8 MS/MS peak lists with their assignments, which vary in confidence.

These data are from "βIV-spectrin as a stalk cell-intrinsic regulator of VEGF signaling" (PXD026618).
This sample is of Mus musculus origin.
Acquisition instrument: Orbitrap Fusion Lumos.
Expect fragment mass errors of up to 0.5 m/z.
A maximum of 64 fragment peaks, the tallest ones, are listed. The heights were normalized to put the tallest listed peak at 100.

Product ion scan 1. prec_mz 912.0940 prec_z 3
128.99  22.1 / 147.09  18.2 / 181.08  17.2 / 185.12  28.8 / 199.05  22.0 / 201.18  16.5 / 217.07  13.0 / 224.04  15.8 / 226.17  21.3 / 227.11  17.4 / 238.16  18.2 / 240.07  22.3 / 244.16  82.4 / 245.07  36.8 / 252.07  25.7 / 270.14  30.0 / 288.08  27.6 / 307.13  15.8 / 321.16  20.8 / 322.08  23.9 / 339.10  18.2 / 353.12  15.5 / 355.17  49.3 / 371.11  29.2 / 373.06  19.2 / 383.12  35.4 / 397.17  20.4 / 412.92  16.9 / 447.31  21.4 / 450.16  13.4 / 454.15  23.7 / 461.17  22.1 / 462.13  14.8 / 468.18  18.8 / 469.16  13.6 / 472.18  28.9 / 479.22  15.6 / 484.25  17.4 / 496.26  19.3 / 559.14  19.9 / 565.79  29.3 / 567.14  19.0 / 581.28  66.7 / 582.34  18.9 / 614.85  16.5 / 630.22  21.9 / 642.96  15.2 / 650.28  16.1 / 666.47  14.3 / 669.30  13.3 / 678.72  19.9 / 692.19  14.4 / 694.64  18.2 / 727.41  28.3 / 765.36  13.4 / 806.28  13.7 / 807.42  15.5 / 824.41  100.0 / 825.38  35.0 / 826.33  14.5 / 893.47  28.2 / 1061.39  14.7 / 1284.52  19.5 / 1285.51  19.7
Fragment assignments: none made
Top hit: unassigned

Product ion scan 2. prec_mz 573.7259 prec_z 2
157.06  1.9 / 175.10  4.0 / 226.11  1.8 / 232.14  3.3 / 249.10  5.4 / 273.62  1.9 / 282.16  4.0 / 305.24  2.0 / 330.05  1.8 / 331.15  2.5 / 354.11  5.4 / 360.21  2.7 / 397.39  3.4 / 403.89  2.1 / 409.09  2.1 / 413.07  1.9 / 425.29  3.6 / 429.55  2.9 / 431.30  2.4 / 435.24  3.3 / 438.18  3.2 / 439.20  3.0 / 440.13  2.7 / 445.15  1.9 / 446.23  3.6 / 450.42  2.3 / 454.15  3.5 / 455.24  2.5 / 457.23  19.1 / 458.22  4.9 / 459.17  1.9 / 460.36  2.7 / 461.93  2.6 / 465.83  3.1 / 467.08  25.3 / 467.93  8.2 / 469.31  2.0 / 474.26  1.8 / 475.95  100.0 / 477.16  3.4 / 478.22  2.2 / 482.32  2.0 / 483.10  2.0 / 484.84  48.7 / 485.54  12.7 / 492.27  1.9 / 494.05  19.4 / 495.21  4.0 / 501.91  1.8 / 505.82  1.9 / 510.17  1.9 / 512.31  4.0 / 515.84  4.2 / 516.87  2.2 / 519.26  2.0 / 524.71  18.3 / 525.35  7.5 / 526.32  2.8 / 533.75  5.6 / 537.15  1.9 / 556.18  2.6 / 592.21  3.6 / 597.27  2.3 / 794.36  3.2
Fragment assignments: 175.10 y1, 232.14 y2, 360.21 y3, 457.23 y4, 467.08 y8^2+, 597.27 y6-H3PO4, 354.11 b4-H3PO4, 435.24 b4-NH3, 425.29 b5-H3PO4, 592.21 b6-H3PO4, 524.71 parent-H3PO4^2+, 458.22 y4 13C
Top hit: RGAS[+79.9663]AS[+79.9663]PQGR, probability 0.99
Calculated monoisotopic mass: 1145.4380 Da
Protein match: Serine/arginine repetitive matrix protein 1 (Srrm1, Q52KI8)
Location: 720-729
Residues whose order the peaks leave open: R1-G2, A3-S6

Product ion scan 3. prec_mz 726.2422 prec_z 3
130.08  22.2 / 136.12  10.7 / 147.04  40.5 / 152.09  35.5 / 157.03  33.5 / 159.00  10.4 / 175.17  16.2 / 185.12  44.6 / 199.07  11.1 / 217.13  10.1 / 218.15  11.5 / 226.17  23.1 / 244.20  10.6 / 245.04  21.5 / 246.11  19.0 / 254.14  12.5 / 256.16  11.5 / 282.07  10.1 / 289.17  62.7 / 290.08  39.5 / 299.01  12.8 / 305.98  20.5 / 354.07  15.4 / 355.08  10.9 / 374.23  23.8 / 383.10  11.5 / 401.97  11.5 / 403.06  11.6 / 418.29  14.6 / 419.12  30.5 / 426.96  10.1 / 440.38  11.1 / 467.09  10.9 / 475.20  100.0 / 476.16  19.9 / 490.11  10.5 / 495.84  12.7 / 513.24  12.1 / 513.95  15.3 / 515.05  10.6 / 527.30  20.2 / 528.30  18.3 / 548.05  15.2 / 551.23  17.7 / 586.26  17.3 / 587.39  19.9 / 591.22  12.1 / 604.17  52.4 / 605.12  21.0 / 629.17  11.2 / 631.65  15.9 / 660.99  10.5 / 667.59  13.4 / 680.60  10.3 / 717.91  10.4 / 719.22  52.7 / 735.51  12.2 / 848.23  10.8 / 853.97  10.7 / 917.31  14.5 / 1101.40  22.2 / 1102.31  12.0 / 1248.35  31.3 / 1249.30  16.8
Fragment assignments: none made
Top hit: no peptide assigned

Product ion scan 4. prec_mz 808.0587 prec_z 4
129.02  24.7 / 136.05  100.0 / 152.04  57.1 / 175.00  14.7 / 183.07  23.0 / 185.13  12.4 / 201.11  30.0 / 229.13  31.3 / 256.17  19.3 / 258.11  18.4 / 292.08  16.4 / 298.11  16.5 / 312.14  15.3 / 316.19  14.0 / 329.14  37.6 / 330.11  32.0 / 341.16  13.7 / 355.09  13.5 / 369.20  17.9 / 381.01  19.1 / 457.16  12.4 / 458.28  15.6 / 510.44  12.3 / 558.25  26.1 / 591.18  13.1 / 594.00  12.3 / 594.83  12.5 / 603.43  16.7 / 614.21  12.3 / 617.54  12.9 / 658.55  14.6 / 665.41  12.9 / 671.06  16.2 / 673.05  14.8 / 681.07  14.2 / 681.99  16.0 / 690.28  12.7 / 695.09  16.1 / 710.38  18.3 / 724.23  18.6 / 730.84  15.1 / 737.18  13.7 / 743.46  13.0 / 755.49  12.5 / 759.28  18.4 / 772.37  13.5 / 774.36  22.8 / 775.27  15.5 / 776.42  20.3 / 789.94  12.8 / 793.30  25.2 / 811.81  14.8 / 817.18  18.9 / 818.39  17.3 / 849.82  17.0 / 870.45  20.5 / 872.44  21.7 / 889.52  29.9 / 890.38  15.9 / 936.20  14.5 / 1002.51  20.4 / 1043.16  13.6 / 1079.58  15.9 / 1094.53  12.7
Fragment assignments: none made
Top hit: no peptide assigned

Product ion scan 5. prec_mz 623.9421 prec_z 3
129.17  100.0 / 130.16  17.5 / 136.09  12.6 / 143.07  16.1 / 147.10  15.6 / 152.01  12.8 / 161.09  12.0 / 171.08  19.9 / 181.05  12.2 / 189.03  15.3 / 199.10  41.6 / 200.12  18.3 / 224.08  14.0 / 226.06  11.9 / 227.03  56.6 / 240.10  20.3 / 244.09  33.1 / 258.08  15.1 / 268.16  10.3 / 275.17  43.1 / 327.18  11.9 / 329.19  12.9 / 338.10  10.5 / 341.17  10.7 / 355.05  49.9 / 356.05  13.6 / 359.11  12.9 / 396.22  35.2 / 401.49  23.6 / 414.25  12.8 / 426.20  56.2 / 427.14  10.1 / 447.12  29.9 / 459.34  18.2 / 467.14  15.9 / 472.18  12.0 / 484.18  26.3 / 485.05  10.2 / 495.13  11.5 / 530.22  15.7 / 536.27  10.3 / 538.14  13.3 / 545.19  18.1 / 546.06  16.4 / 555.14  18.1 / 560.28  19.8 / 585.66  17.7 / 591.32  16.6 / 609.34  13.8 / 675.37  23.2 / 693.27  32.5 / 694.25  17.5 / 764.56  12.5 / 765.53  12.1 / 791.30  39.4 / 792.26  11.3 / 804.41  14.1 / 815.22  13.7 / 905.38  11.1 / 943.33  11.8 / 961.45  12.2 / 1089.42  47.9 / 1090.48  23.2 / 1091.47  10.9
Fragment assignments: 147.10 y1, 275.17 y2, 447.12 y4, 224.08 y4^2+, 560.28 y5, 675.37 y6, 338.10 y6^2+, 804.41 y7, 905.38 y8, 1089.42 y10, 545.19 y10^2+, 609.34 y11^2+, 258.08 y2-NH3, 227.03 b2-H3PO4, 355.05 b3-H3PO4, 484.18 b4-H3PO4, 555.14 b5-H3PO4, 591.32 parent-H3PO4^3+, 356.05 b3-H3PO4 13C, 485.05 b4-H3PO4 13C, 1090.48 y10 13C
Top hit: [+42.0106]-S[+79.9663]DQEAKPSTEDLGDKK, probability 0.99
Calculated monoisotopic mass: 1868.8041 Da
Protein match: Small ubiquitin-related modifier 1 (Sumo1, P63166)
Location: 2-17
Residues whose order the peaks leave open: S1-A5, P7-S8, G13-D14

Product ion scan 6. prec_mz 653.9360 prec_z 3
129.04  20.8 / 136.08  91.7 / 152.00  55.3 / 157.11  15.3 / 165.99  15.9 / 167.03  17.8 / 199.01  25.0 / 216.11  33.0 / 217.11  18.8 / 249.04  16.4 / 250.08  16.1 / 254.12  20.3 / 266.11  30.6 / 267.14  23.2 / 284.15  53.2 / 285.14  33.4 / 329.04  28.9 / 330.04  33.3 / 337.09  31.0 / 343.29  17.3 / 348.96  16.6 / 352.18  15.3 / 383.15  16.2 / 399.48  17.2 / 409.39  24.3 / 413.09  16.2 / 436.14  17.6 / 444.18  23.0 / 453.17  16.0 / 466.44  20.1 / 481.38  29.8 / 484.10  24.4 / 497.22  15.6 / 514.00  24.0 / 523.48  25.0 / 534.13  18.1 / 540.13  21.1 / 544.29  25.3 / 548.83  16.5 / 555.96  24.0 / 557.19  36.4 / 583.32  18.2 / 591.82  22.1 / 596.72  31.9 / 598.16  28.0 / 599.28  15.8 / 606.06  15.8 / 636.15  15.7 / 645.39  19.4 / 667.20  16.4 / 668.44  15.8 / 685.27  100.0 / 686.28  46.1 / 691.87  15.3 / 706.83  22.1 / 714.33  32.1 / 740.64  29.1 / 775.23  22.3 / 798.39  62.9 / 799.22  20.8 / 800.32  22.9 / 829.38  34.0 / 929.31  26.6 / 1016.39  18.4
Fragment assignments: 284.15 y2, 413.09 y3, 484.10 y4, 598.16 y5, 685.27 y6, 343.29 y6^2+, 798.39 y7, 929.31 y8, 1016.39 y9, 557.19 y10^2+, 216.11 b2, 383.15 b3, 129.04 y1-H2O, 266.11 y2-H2O, 667.20 y6-H2O, 591.82 y11-H3PO4^2+, 691.87 y13-H3PO4^2+, 199.01 b2-NH3, 740.64 y13^2+ or y14-H3PO4^2+, 686.28 y6 13C, 799.22 y7 13C
Top hit: TNS[+79.9663]PSIS[+79.9663]PSMLSNAEHK, probability 0.90
Calculated monoisotopic mass: 1958.7846 Da
Protein match: Ataxin-2 (Atxn2, O70305)
Location: 830-846
Residues whose order the peaks leave open: T1-N2, P4-S7, H16-K17

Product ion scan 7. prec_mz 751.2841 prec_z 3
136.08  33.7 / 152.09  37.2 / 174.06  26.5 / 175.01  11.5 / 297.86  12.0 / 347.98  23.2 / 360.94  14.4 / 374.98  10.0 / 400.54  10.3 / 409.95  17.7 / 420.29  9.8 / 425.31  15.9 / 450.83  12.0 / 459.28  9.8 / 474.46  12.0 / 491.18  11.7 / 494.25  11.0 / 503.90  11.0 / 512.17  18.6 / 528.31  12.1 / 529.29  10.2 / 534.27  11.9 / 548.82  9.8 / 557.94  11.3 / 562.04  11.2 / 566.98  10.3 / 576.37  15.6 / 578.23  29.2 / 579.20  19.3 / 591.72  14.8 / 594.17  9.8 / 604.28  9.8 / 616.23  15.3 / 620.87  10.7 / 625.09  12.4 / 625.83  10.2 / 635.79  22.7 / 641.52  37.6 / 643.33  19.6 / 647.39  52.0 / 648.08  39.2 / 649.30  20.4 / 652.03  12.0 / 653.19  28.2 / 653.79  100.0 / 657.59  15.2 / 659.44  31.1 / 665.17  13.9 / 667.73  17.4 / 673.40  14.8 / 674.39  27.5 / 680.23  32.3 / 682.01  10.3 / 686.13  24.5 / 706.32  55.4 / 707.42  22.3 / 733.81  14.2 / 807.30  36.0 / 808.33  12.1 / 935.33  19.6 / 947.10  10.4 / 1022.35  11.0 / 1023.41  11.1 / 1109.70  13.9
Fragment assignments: 420.29 y4, 491.18 y5, 578.23 y6, 649.30 y7, 706.32 y8, 807.30 y9, 935.33 y10, 659.44 b10^2+, 512.17 b4-NH3, 641.52 b18-H3PO4^3+, 674.39 b11-H3PO4^2+ or b18^3+, 707.42 y8 13C, 808.33 y9 13C
Top hit: ERSRTGS[+79.9663]ES[+79.9663]S[+79.9663]QTGASATSGR, probability 0.25 or ERSRT[+79.9663]GSES[+79.9663]S[+79.9663]QTGASATSGR, probability 0.15 or ERS[+79.9663]RT[+79.9663]GS[+79.9663]ESSQTGASATSGR, probability 0.10 or ERSRT[+79.9663]GS[+79.9663]ES[+79.9663]SQTGASATSGR, probability 0.10
Too few site-determining ions to place the modification firmly.

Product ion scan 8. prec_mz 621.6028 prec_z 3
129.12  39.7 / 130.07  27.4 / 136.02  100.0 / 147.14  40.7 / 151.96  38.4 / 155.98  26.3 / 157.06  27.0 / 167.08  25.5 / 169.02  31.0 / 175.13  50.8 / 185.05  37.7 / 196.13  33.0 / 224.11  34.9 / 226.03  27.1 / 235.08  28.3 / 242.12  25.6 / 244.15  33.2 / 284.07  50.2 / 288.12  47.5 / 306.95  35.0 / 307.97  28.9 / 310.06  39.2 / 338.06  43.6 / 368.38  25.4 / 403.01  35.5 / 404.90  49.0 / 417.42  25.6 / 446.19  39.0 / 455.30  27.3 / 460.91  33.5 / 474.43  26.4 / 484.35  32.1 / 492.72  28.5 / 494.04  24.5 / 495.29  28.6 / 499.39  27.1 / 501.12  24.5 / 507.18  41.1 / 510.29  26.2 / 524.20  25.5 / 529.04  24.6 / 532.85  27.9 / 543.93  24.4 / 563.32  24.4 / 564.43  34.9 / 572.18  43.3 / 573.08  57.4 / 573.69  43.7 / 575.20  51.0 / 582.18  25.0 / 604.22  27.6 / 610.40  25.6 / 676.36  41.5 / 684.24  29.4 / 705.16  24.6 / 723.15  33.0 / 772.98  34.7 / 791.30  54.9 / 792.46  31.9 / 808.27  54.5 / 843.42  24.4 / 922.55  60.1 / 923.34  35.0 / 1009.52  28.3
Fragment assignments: 175.13 y1, 288.12 y2, 446.19 y4, 575.20 y5, 676.36 y6, 791.30 y7, 1009.52 y9, 157.06 y1-H2O, 723.15 b7-H2O, 843.42 b9-H3PO4, 129.12 a1, 792.46 y7 13C
Top hit: RGS[+79.9663]GDTSISMDTEASIR, probability 0.70 or RGSGDT[+79.9663]SISMDTEASIR, probability 0.20 or RGSGDTS[+79.9663]ISMDTEASIR, probability 0.10
Too few site-determining ions to place the modification firmly.
Protein match: Leucine-rich repeat flightless-interacting protein 1 (Lrrfip1, Q3UZ39)
Location: 86-102